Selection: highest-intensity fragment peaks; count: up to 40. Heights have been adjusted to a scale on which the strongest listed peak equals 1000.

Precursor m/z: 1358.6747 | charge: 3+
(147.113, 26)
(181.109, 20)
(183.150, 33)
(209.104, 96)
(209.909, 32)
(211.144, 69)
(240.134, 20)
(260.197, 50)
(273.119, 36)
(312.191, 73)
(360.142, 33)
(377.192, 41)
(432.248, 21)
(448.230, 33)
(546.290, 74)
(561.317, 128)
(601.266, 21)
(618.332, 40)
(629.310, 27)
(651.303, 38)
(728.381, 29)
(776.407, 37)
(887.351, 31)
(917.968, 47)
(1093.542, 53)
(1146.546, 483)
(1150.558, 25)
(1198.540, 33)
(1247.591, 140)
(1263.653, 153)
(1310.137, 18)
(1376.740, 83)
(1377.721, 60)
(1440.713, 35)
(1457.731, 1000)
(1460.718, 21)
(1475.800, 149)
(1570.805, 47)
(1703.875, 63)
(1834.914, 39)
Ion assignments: 147.113 [y1+ +K] | 260.197 [y2+ +I] | 432.248 [y4+ +GD] | 546.290 [y5+ +N] | 776.407 [y7+ +MV] | 1146.546 [y11+] | 1247.591 [y12+ +T] | 1457.731 [y14+ +PL] | 1570.805 [y15+ +I] | 209.104 [b2+ +HA] | 377.192 [b4+ +PA] | 448.230 [b5+ +A] | 561.317 [b6+ +I] | 618.332 [b7+ +G] | 1093.542 [b11+] | 1150.558 [b12+ +G] | 1263.653 [b13+ +I] | 1376.740 [b14+ +I] | 1475.800 [b15+ +V] | 1703.875 [b17+ +NN] | 1834.914 [b18+ +M] | 917.968 [b18++] | 1440.713 [y14-NH3+] | 181.109 [a2+] | 183.150 [int(IP-CO)] | 211.144 [int(IP)] | 240.134 [int(APA)] | 273.119 [int(SQG)] | 312.191 [int(PLT)] | 601.266 [int(PSGEMV)]
Sequence: HAPAAIGPYSQGIIVNNMFYSSGQIPLTPSGEMVNGDIK
Assignment confidence: 0.99
Alternative assignments: none found
Mods: none
Precursor error: -0.1 ppm
Intensity explained: 91%
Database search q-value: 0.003
Protein: 2-iminobutanoate/2-iminopropanoate deaminase (ridA, P37552)
Taxon: Bacillus subtilis
Residues whose order the peaks leave open: H1-A2, P3-A4, P8-Q11, F19-Q24, P26-L27, P29-E32, M33-V34, G36-D37

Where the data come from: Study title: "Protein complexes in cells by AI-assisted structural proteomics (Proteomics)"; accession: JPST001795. The biological source of the sample is Bacillus subtilis subsp. subtilis str. 168. Sample conditions: strain: 168. Digestion was done with trypsin. Instrument for these spectra: Q Exactive.